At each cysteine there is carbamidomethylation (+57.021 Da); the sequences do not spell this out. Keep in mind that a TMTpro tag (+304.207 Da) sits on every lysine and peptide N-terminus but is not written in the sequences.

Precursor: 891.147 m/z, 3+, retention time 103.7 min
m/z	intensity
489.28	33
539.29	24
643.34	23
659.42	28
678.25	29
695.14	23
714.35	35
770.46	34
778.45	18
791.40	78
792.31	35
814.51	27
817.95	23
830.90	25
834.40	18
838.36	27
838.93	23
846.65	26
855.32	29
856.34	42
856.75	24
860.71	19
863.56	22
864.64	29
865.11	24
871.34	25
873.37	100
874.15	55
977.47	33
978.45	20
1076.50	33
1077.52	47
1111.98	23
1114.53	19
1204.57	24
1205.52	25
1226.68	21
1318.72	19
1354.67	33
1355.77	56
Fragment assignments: 643.34: y5 | 714.35: y6 | 1226.68: y11 | 1354.67: y13 | 678.25: b4 | 791.40: b5 | 977.47: b6 | 1076.50: b7 | 1204.57: b8 | 838.36: b13++ | 873.37: b14++ | 838.93: y16-H2O++ | 864.64: b14-H2O++ | 659.42: b9++ or y18-H2O+++ | 792.31: b5 13C | 978.45: b6 13C
Match: SNGDLWVQIGANDALVAFHALR
Estimated probability: 90%
Chemical formula: C114[13C]7H188N32[15N]2O34; Bond coverage: 11 of 21; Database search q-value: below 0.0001; Order not shown by the fragments: S1-D4, G10-A11, N12-D13, L15-V16, F18-R22

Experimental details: Sample species: Streptomyces formicae. The sample: material: whole-cell biomass; medium: SFM agar; time: 5 days growth. Proteolysis was carried out with trypsin. Spectra from Orbitrap Eclipse, fragmentation method CID. Fragment m/z values are accurate only to about 0.5.